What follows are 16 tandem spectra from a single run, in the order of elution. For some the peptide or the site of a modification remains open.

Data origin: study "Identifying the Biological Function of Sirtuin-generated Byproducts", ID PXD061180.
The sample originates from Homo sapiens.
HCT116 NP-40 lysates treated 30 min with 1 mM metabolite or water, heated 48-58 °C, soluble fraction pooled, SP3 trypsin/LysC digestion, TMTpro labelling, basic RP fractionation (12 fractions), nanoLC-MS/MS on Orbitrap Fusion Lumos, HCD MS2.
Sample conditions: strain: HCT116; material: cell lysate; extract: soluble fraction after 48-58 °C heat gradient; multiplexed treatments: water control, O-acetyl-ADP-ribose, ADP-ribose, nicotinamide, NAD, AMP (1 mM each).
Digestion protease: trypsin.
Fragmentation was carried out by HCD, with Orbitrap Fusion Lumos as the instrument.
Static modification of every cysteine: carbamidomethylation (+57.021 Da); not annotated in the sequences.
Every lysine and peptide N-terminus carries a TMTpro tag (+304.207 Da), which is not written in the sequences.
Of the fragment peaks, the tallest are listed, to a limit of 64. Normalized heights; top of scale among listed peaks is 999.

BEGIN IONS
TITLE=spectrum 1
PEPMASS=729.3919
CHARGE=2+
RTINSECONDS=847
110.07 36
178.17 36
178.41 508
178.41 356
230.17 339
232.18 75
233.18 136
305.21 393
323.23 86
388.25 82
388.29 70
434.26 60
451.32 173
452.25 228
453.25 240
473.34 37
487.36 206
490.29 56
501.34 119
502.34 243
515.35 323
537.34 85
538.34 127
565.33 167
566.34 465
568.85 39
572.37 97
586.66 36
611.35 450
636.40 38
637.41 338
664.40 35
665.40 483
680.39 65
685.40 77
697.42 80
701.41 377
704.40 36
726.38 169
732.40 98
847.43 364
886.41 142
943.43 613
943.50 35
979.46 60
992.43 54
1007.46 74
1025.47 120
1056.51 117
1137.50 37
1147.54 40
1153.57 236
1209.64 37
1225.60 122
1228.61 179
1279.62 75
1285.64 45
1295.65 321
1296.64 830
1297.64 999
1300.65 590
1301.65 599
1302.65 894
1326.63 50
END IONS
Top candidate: PIGCDCK
How sure: secure, 99%
Chemical formula: C49[13C]14H106N12[15N]4O18S2
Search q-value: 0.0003
Source protein: Four and a half LIM domains protein 2 (FHL2, Q14192)
Position in protein: 46-52
Observed mass: 1456.769 Da
What each peak is:
451.32  y1+
611.35  y2+
726.38  y3+
886.41  y4+
943.43  y5+
1056.51  y6+
515.35  b2+
572.37  b3+
732.40  b4+
847.43  b5+
1007.46  b6+
487.36  a2+
704.40  a4+
979.46  a6+
305.21  cleaved tag

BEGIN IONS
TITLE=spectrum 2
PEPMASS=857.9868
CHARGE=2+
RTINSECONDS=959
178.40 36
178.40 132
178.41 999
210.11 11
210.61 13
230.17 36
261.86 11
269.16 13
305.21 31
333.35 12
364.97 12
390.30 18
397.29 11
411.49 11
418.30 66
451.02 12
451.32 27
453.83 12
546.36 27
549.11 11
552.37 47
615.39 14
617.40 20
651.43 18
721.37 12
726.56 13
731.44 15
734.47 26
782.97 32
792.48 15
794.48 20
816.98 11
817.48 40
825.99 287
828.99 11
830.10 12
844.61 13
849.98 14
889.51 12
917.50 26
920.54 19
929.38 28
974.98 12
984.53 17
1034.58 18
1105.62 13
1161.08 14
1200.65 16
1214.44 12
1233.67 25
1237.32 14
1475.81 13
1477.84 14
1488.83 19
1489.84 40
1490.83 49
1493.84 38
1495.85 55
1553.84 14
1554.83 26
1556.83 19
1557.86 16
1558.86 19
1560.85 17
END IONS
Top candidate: IQANGEM[+15.9949]VTK
How sure: probable, 90%
Chemical formula: C61[13C]14H129N15[15N]4O23S
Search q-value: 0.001
Source protein: Exportin-1 (XPO1, O14980)
Position in protein: 732-741
Observed mass: 1713.959 Da
What each peak is:
451.32  y1+
552.37  y2+
651.43  y3+
984.53  y6+
418.30  b1+
546.36  b2+
617.40  b3+
731.44  b4+
917.50  b6+
734.47  y4-CH4SO+
920.54  y6-CH4SO+
1034.58  y7-CH4SO+
1105.62  y8-CH4SO+
1233.67  y9-CH4SO+
1200.65  b9-CH4SO+
390.30  a1+
889.51  a6+
825.99  precursor-CH4SO++
305.21  cleaved tag

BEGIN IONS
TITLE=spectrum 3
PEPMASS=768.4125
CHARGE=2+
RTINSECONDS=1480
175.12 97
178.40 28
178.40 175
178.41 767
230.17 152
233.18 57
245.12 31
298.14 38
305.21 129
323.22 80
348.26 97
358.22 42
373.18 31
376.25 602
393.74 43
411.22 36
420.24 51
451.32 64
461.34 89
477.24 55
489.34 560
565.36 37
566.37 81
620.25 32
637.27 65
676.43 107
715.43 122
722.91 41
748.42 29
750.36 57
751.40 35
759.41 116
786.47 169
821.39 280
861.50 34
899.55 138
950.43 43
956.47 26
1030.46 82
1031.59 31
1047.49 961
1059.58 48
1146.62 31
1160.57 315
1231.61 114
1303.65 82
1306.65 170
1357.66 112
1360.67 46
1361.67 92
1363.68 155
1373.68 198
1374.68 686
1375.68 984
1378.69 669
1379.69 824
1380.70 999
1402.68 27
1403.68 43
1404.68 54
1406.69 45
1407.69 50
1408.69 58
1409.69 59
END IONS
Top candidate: ALPEALCSQSR
How sure: secure, 99%
Chemical formula: C58[13C]7H111N17[15N]2O21S
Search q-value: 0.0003
Source protein: Protein mono-ADP-ribosyltransferase PARP4 (PARP4, Q9UKK3)
Position in protein: 1482-1492
Observed mass: 1534.810 Da
What each peak is:
175.12  y1+
477.24  y4+
637.27  y5+
750.36  y6+
821.39  y7+
950.43  y8+
1047.49  y9+
1160.57  y10+
376.25  b1+
489.34  b2+
715.43  b4+
786.47  b5+
899.55  b6+
1059.58  b7+
1146.62  b8+
245.12  y2-NH3+
373.18  y3-NH3+
620.25  y5-NH3+
1030.46  y9-NH3+
348.26  a1+
461.34  a2+
1031.59  a7+
759.41  precursor-H2O++
298.14  int. PEA
411.22  int. LPEA
305.21  cleaved tag

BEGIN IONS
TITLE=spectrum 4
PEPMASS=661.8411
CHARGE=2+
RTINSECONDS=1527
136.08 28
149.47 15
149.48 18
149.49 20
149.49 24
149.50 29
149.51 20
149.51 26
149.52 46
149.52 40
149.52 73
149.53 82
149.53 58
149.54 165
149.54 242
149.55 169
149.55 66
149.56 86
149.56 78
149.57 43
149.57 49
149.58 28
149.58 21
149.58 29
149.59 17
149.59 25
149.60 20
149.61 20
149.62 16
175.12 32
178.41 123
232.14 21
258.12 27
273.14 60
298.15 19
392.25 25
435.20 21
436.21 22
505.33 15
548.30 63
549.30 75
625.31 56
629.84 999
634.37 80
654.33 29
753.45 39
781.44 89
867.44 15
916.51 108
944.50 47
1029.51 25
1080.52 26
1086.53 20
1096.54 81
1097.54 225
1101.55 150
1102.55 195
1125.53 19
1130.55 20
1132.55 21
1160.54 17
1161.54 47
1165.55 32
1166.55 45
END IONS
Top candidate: SLEFYM[+15.9949]GR
How sure: probable, 90%
Chemical formula: C53[13C]7H92N12[15N]2O17S
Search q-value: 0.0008
Observed mass: 1321.668 Da
What each peak is:
175.12  y1+
232.14  y2+
392.25  b1+
505.33  b2+
634.37  b3+
781.44  b4+
944.50  b5+
625.31  y5-CH4SO+
867.44  y7-CH4SO+
1130.55  b7-H2O+
753.45  a4+
916.51  a5+
629.84  precursor-CH4SO++
136.08  Imm-Y

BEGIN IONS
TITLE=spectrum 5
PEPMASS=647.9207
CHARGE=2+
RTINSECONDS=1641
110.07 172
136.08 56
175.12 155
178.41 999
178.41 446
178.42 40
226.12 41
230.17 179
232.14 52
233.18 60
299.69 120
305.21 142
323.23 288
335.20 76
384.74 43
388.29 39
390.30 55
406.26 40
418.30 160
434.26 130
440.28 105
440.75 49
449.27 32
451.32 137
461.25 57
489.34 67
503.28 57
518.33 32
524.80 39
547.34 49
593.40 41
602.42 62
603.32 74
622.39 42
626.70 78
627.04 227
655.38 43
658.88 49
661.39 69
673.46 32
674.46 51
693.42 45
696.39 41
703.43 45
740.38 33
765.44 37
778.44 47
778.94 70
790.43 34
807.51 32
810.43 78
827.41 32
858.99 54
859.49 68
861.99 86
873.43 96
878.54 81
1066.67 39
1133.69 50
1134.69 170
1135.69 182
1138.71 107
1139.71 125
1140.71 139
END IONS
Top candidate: IALAGNK
How sure: uncertain, 40%
Observed mass: 1293.827 Da
What each peak is:
451.32  y1+
622.39  y3+
693.42  y4+
418.30  b1+
489.34  b2+
602.42  b3+
673.46  b4+
390.30  a1+
305.21  cleaved tag

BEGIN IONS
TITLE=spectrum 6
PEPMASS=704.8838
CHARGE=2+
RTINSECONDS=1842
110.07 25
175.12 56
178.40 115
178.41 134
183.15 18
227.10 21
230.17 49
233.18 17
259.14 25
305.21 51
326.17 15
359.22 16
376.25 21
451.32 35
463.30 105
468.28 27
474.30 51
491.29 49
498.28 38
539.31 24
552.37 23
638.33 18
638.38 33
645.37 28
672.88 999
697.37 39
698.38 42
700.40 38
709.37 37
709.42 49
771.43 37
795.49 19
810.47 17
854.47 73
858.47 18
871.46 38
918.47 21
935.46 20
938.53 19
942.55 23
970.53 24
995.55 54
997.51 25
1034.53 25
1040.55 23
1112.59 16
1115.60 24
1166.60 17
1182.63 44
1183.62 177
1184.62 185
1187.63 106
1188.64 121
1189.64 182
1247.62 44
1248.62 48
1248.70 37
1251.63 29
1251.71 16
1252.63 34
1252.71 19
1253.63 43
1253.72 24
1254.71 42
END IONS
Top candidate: WM[+15.9949]APEVVTR
How sure: probable, 85%
Chemical formula: C57[13C]7H102N14[15N]2O17S
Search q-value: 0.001
Observed mass: 1407.753 Da
What each peak is:
175.12  y1+
474.30  y4+
700.40  y6+
771.43  y7+
918.47  y8+
491.29  b1+
638.33  b2+
709.37  b3+
935.46  b5+
1034.53  b6+
259.14  y2-NH3+
854.47  y8-CH4SO+
645.37  b3-CH4SO+
871.46  b5-CH4SO+
970.53  b6-CH4SO+
1115.60  b7-H2O+
463.30  a1+
672.88  precursor-CH4SO++
305.21  cleaved tag

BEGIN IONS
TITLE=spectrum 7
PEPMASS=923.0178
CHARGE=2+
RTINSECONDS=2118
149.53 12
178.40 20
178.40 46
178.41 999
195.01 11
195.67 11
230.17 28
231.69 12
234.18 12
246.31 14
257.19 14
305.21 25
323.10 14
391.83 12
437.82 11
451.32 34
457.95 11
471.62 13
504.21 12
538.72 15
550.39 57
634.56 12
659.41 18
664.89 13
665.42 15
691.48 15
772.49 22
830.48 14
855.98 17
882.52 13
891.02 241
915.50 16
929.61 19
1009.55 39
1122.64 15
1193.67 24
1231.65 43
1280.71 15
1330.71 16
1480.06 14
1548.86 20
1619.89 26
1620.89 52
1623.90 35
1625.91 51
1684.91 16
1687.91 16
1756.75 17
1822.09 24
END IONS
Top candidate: M[+15.9949]LSALSQEDVK
How sure: probable, 90%
Chemical formula: C67[13C]14H139N15[15N]4O26S
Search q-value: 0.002
Source protein: GTPase Era, mitochondrial (ERAL1, O75616)
Position in protein: 307-317
Observed mass: 1844.021 Da
What each peak is:
451.32  y1+
550.39  y2+
665.42  y3+
1009.55  y6+
1122.64  y7+
1193.67  y8+
1280.71  y9+
659.41  b4-CH4SO+
772.49  b5-CH4SO+
1231.65  b9-CH4SO+
1330.71  b10-CH4SO+
891.02  precursor-CH4SO++
305.21  cleaved tag

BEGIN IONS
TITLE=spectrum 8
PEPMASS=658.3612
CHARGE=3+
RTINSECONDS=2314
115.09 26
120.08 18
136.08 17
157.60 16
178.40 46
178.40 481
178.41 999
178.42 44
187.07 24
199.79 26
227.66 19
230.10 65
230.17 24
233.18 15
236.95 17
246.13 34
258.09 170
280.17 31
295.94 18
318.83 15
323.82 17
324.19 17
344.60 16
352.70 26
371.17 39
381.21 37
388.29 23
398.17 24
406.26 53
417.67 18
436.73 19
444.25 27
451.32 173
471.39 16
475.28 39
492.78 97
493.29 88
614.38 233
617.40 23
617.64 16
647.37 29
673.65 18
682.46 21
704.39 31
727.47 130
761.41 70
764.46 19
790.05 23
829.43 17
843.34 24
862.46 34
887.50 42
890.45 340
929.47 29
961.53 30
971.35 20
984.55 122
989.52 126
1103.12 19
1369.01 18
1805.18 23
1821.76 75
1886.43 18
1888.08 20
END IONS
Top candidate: TSPGGGEVPCLYK
How sure: secure, 99%
Chemical formula: C75[13C]14H143N17[15N]4O26S
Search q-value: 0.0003
Source protein: Uncharacterized protein C6orf132 (C6orf132, Q5T0Z8)
Position in protein: 758-770
Observed mass: 1972.062 Da
What each peak is:
451.32  y1+
614.38  y2+
727.47  y3+
887.50  y4+
444.25  y4++
984.55  y5+
492.78  y5++
406.26  b1+
493.29  b2+
647.37  b4+
704.39  b5+
761.41  b6+
890.45  b7+
989.52  b8+
475.28  b2-H2O+
862.46  a7+
961.53  a8+
371.17  int. PCL
398.17  int. PGGGE
136.08  Imm-Y

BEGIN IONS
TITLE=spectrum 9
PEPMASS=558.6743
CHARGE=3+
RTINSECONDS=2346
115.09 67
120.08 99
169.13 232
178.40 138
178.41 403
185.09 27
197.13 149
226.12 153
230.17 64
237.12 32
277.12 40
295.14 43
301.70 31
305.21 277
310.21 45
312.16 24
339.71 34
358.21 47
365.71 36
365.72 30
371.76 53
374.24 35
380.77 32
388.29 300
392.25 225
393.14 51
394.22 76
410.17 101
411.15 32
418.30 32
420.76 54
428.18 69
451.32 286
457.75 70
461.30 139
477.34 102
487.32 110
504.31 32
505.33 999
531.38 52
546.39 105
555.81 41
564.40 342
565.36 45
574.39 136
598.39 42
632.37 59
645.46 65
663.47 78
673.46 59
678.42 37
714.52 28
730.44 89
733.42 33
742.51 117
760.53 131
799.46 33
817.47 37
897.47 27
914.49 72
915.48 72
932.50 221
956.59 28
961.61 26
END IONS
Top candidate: unknown
Observed mass: 1673.001 Da

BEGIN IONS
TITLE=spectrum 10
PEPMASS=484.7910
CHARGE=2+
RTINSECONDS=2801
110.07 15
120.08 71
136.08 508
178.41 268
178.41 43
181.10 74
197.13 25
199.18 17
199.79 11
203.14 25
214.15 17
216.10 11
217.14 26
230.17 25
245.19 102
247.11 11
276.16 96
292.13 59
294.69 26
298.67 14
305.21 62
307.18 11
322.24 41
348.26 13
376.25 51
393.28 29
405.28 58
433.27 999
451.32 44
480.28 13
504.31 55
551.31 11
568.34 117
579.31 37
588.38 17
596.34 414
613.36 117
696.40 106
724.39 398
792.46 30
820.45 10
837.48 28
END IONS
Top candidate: AGAGYIL
How sure: probable, 90%
Chemical formula: C39[13C]7H74N8[15N]2O12
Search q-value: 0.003
Source protein: TP53-binding protein 1 (TP53BP1, Q12888)
Position in protein: 1782-1788
Observed mass: 967.567 Da
What each peak is:
245.19  y2+
376.25  b1+
433.27  b2+
504.31  b3+
724.39  b5+
837.48  b6+
348.26  a1+
405.28  a2+
696.40  a5+
292.13  int. AGY
136.08  Imm-Y
305.21  cleaved tag

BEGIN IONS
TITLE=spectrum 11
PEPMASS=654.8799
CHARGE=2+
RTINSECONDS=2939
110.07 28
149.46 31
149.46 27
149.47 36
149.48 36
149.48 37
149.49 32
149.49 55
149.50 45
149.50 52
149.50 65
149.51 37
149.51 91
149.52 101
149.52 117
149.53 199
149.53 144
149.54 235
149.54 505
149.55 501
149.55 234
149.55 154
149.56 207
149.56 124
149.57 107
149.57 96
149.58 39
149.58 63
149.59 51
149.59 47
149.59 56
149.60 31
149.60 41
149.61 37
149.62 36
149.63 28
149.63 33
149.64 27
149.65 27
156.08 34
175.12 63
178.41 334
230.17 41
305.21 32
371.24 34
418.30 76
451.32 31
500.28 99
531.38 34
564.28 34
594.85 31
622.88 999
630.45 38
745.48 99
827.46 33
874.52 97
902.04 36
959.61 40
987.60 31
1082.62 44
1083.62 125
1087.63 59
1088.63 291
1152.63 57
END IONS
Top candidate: LLVDEIM[+15.9949]R
How sure: probable, 90%
Chemical formula: C51[13C]7H102N12[15N]2O17S
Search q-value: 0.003
Observed mass: 1307.745 Da
What each peak is:
175.12  y1+
564.28  y4+
418.30  b1+
531.38  b2+
630.45  b3+
745.48  b4+
874.52  b5+
987.60  b6+
371.24  y3-CH4SO+
500.28  y4-CH4SO+
827.46  y7-CH4SO+
959.61  a6+
622.88  precursor-CH4SO++
305.21  cleaved tag

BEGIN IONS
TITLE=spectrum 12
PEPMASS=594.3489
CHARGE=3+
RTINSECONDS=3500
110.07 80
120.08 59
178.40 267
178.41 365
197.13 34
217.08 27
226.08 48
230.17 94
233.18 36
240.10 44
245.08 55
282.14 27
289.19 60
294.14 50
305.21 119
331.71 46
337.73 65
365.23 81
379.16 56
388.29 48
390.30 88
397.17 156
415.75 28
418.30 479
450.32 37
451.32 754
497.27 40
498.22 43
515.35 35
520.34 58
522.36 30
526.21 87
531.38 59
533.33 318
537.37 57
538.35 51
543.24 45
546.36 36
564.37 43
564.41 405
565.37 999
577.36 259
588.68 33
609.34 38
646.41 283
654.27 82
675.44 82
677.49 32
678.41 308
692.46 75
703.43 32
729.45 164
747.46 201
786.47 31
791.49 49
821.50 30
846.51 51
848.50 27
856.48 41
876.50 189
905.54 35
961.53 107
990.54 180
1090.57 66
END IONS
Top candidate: LDLTENLTGS[-18.0106]K
How sure: favoured, 75%
Other candidates: LDLTENLT[-18.0106]GSK (outside chance, 5%)
Localization is not certain.
Source protein: Proliferation marker protein Ki-67 (MKI67, P46013)
Observed mass: 1780.025 Da
What each peak is (first sequence):
451.32  y1+
520.34  y2+
577.36  y3+
289.19  y3++
678.41  y4+
791.49  y5+
905.54  y6+
418.30  b1+
533.33  b2+
646.41  b3+
747.46  b4+
876.50  b5+
990.54  b6+
729.45  b4-H2O+
390.30  a1+
848.50  a5+
588.68  precursor-NH3+++
305.21  cleaved tag

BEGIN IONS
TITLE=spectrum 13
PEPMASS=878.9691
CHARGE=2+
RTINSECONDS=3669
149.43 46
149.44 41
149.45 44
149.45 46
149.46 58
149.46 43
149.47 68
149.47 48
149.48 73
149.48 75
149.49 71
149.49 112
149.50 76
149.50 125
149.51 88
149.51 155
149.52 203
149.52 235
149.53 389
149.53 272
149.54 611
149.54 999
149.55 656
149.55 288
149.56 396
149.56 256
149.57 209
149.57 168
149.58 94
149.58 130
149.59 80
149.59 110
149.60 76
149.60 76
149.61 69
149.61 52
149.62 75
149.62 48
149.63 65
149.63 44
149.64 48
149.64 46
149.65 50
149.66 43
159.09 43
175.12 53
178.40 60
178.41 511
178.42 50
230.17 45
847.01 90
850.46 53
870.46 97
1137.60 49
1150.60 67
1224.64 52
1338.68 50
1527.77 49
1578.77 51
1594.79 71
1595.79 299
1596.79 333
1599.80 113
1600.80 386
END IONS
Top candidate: NNSSSISGVWVFR
How sure: probable, 85%
Chemical formula: C72[13C]7H122N20[15N]2O23
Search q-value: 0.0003
Source protein: Elongation factor 1-gamma (EEF1G, P26641)
Position in protein: 366-378
Observed mass: 1755.924 Da
What each peak is:
175.12  y1+
850.46  y7+
1137.60  y10+
1224.64  y11+
1338.68  y12+
1150.60  b9+
870.46  precursor-NH3++
159.09  Imm-W

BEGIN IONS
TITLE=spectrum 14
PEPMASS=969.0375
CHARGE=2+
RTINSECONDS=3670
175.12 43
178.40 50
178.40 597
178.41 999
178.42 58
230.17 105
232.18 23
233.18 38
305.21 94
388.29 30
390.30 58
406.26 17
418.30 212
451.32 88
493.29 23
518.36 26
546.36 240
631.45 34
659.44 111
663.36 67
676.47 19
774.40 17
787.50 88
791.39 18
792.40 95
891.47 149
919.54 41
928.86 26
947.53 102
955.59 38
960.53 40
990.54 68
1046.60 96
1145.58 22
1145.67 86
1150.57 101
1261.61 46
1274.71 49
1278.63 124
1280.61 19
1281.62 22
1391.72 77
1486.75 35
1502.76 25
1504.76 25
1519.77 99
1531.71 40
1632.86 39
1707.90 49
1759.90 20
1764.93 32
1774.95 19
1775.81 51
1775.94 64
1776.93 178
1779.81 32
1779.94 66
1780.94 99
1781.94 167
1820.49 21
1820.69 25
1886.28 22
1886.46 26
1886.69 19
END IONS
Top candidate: LQIQCVVED[-18.0106]DK
How sure: uncertain, 45%
Other candidates: LQIQCVVEDD[-18.0106]K (uncertain, 45%)
Localization is not certain.
Observed mass: 1936.060 Da
What each peak is (first sequence):
451.32  y1+
663.36  y3+
792.40  y4+
891.47  y5+
990.54  y6+
1150.57  y7+
1278.63  y8+
1391.72  y9+
1519.77  y10+
418.30  b1+
546.36  b2+
659.44  b3+
787.50  b4+
947.53  b5+
1046.60  b6+
1145.67  b7+
1274.71  b8+
1486.75  b10+
774.40  y4-H2O+
1261.61  y8-NH3+
1502.76  y10-NH3+
390.30  a1+
518.36  a2+
631.45  a3+
919.54  a5+
960.53  precursor-NH3++
305.21  cleaved tag

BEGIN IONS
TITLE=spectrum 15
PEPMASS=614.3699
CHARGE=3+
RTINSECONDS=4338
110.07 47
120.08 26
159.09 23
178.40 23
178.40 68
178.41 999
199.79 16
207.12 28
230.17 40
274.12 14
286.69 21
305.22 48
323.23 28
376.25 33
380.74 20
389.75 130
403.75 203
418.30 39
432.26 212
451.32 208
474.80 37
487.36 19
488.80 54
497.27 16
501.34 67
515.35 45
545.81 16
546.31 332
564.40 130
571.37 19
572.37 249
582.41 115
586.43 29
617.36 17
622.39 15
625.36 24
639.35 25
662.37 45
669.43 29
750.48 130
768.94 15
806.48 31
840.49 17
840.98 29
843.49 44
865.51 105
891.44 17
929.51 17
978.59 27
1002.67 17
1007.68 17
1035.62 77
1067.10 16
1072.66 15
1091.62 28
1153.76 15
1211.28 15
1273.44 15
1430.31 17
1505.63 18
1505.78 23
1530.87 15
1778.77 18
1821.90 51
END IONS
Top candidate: PLGPHGLDWLK
How sure: secure, 99%
Chemical formula: C75[13C]14H139N17[15N]4O20
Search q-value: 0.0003
Source protein: DNA-directed RNA polymerase, mitochondrial (POLRMT, O00411)
Position in protein: 832-842
Observed mass: 1840.088 Da
What each peak is:
451.32  y1+
564.40  y2+
750.48  y3+
865.51  y4+
978.59  y5+
1035.62  y6+
515.35  b2+
572.37  b3+
669.43  b4+
806.48  b5+
403.75  b5++
432.26  b6++
488.80  b7++
1091.62  b8+
546.31  b8++
639.35  b9++
487.36  a2+
110.07  Imm-H
159.09  Imm-W
305.22  cleaved tag

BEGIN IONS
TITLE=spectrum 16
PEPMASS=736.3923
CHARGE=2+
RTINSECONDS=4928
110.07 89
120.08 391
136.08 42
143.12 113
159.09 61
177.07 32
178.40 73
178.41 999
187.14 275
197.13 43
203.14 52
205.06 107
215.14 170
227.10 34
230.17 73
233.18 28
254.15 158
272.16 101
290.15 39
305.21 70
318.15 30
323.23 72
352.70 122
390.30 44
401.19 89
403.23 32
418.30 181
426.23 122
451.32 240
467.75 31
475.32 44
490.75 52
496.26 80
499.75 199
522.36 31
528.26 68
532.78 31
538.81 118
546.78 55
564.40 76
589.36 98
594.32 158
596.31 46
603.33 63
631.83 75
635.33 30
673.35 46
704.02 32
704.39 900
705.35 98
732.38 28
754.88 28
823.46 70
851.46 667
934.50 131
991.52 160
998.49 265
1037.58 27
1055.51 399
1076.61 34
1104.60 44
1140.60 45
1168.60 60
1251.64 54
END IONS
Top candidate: LGNDFM[+15.9949]GITLA
How sure: secure, 99%
Chemical formula: C59[13C]7H107N13[15N]2O20S
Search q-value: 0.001
Source protein: Glyoxalase domain-containing protein 4 (GLOD4, Q9HC38)
Position in protein: 97-107
Observed mass: 1470.770 Da
What each peak is:
203.14  y2+
418.30  b1+
475.32  b2+
589.36  b3+
704.39  b4+
851.46  b5+
998.49  b6+
1055.51  b7+
1168.60  b8+
934.50  b6-CH4SO+
991.52  b7-CH4SO+
1104.60  b8-CH4SO+
1251.64  b9-H2O+
390.30  a1+
823.46  a5+
1140.60  a8+
254.15  int. GIT-H2O
272.16  int. GIT
318.15  int. M[+15.9949]GI
120.08  Imm-F
305.21  cleaved tag